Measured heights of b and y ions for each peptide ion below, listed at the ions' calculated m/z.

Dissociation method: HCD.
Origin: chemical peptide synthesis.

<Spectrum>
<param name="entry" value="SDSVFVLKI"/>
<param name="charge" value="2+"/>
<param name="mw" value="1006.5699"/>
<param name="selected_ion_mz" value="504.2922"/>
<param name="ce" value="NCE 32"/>
<m_z>132.102 203.066 260.197 290.098 310.213 373.281 389.167 472.349 536.235 619.418 635.304 718.486 805.518 920.545</m_z>
<h>13 94 100 54 3 50 8 24 9 85 3 14 35 6</h>
<ann>"y1" "b2" "y2" "b3" "y5^2+" "y3" "b4" "y4" "b5" "y5" "b6" "y6" "y7" "y8"</ann>
</Spectrum>

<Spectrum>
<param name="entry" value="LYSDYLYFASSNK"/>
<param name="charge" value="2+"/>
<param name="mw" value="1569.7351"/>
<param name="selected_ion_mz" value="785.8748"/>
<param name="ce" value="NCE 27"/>
<m_z>147.113 261.156 277.155 348.188 364.187 435.220 479.214 506.257 642.277 653.325 729.333 755.361 816.389 929.473 1092.536 1207.563 1294.595 1457.658</m_z>
<h>5 5 36 8 7 18 17 20 10 34 7 6 61 39 33 25 100 12</h>
<ann>"y1" "y2" "b2" "y3" "b3" "y4" "b4" "y5" "b5" "y6" "y12^2+" "b6" "y7" "y8" "y9" "y10" "y11" "y12"</ann>
</Spectrum>

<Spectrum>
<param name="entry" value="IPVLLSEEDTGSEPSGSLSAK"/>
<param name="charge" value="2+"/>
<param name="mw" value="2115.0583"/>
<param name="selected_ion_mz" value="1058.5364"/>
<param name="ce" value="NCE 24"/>
<m_z>147.113 211.144 218.150 305.182 310.213 418.266 423.297 505.298 536.381 562.320 623.413 649.352 746.404 752.455 790.850 847.392 875.447 881.498 903.934 953.468 962.479 996.525 1001.994 1019.500 1097.573 1120.548 1154.594 1235.575 1241.626 1364.618 1370.669 1493.660 1554.753 1580.692 1611.775 1693.776 1698.807 1806.860 1811.891 1898.923 1905.929 1969.960</m_z>
<h>6 12 7 18 43 8 61 6 48 10 13 3 100 15 2 4 17 19 11 2 18 24 40 37 13 32 8 31 7 36 34 25 3 71 1 31 3 16 4 2 6 3</h>
<ann>"y1" "b2" "y2" "y3" "b3" "y4" "b4" "y5" "b5" "y6" "b6" "y7" "y8" "b7" "y16^2+" "y17^2+" "y9" "b8" "y18^2+" "y19^2+" "y10" "b9" "y20^2+" "y11" "b10" "y12" "b11" "y13" "b12" "y14" "b13" "y15" "b15" "y16" "b16" "y17" "b17" "y18" "b18" "b19" "y19" "b20"</ann>
</Spectrum>

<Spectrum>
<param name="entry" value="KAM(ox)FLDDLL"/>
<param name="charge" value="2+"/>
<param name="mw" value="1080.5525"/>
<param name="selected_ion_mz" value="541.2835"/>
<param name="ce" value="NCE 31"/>
<m_z>132.102 200.139 245.186 304.167 347.175 361.681 419.194 494.243 607.327 722.354 837.381 950.465</m_z>
<h>56 1 7 2 8 1 3 7 12 12 100 39</h>
<ann>"y1" "b2" "y2" "b5^2+" "b3" "b6^2+" "b7^2+" "b4" "b5" "b6" "b7" "b8"</ann>
</Spectrum>

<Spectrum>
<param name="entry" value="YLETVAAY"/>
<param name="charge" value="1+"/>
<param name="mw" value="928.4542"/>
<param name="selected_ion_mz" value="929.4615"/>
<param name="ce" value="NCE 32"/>
<m_z>182.081 253.118 277.155 324.155 406.197 423.224 507.245 606.313 677.350 748.388</m_z>
<h>16 14 100 7 35 3 28 6 4 4</h>
<ann>"y1" "y2" "b2" "y3" "b3" "y4" "b4" "b5" "b6" "b7"</ann>
</Spectrum>

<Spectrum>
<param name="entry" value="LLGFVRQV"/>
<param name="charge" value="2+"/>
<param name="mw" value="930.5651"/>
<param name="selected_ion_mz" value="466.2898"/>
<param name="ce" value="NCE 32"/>
<m_z>227.175 246.145 284.197 402.246 501.314 648.383 705.404 818.488</m_z>
<h>11 1 3 5 10 7 100 16</h>
<ann>"b2" "y2" "b3" "y3" "y4" "y5" "y6" "y7"</ann>
</Spectrum>

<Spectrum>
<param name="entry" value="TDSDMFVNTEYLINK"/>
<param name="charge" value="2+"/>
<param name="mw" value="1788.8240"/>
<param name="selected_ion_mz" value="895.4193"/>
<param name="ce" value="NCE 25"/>
<m_z>147.113 217.082 261.156 304.114 374.240 419.141 487.324 550.181 650.387 697.250 779.430 796.318 880.477 994.520 1093.589 1240.657 1371.698</m_z>
<h>5 23 49 5 23 31 18 23 18 28 13 23 26 95 100 72 18</h>
<ann>"y1" "b2" "y2" "b3" "y3" "b4" "y4" "b5" "y5" "b6" "y6" "b7" "y7" "y8" "y9" "y10" "y11"</ann>
</Spectrum>

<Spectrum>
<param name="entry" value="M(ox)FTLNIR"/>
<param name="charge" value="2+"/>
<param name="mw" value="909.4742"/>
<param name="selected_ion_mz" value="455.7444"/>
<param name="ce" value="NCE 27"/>
<m_z>175.119 288.203 295.111 308.692 396.159 402.246 515.330 616.378 763.446</m_z>
<h>10 6 30 2 7 24 39 100 28</h>
<ann>"y1" "y2" "b2" "y5^2+" "b3" "y3" "y4" "y5" "y6"</ann>
</Spectrum>

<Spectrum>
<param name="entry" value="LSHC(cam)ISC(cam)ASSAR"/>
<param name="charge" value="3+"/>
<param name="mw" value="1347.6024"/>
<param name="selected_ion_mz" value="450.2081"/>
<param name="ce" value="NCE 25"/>
<m_z>175.119 201.123 210.614 246.132 246.156 306.152 326.148 333.188 338.182 349.668 420.220 429.683 465.202 491.257 498.213 574.750 611.297 618.266 651.288 698.329 738.320 858.360 929.397 1011.435</m_z>
<h>5 3 6 2 6 1 14 28 1 10 100 6 2 77 12 2 12 9 35 11 8 6 1 2</h>
<ann>"y1" "b2" "y4^2+" "y5^2+" "y2" "b5^2+" "y6^2+" "y3" "b3" "b6^2+" "y4" "b7^2+" "b8^2+" "y5" "b4" "y10^2+" "b5" "y11^2+" "y6" "b6" "y7" "b7" "b8" "y9"</ann>
</Spectrum>

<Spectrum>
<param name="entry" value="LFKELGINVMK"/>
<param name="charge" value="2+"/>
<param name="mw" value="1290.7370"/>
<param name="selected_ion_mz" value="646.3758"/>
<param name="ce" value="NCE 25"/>
<m_z>147.113 261.160 278.153 377.222 389.255 458.269 491.265 516.299 518.297 589.834 604.349 631.381 661.370 688.403 774.454 801.487 903.497 915.530 1014.598 1031.592 1145.639 1178.660</m_z>
<h>11 13 12 4 8 3 10 100 22 38 4 15 39 3 34 5 51 3 7 32 4 2</h>
<ann>"y1" "b2" "y2" "y3" "b3" "b8^2+" "y4" "y9^2+" "b4" "y10^2+" "y5" "b5" "y6" "b6" "y7" "b7" "y8" "b8" "b9" "y9" "b10" "y10"</ann>
</Spectrum>

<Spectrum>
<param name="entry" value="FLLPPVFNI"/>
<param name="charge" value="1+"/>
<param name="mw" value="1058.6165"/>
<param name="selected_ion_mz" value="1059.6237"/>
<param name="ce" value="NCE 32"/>
<m_z>246.145 261.160 374.244 393.213 471.297 589.334 667.418 686.387 799.471 814.486</m_z>
<h>2 9 1 3 1 10 1 100 2 2</h>
<ann>"y2" "b2" "b3" "y3" "b4" "y5" "b6" "y6" "y7" "b7"</ann>
</Spectrum>

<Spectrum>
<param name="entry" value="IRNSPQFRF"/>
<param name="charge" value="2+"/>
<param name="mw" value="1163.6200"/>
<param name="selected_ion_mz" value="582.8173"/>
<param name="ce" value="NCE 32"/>
<m_z>166.086 270.192 322.187 384.235 471.267 500.278 526.275 568.320 694.367 696.379 781.399 843.447 895.442</m_z>
<h>67 22 11 11 22 44 11 11 44 44 33 22 100</h>
<ann>"y1" "b2" "y2" "b3" "b4" "b8^2+" "y8^2+" "b5" "y5" "b6" "y6" "b7" "y7"</ann>
</Spectrum>

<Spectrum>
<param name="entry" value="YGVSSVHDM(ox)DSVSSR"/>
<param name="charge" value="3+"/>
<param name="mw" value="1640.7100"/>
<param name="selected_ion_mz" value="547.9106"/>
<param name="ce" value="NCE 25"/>
<m_z>221.092 320.160 349.183 448.251 525.219 535.283 574.754 618.270 650.310 661.786 711.320 739.831 912.373 1049.432</m_z>
<h>24 6 3 2 10 3 6 17 1 96 54 100 4 3</h>
<ann>"b2" "b3" "y3" "y4" "y9^2+" "y5" "y10^2+" "y11^2+" "y6" "y12^2+" "y13^2+" "y14^2+" "y8" "y9"</ann>
</Spectrum>

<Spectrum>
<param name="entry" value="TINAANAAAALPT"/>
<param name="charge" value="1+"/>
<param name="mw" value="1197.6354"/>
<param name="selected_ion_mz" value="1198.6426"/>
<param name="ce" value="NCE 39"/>
<m_z>215.139 217.118 329.182 400.219 471.256 585.299 656.336 727.373 798.410 869.448</m_z>
<h>61 30 100 71 38 10 38 16 7 3</h>
<ann>"b2" "y2" "b3" "b4" "b5" "b6" "b7" "b8" "b9" "b10"</ann>
</Spectrum>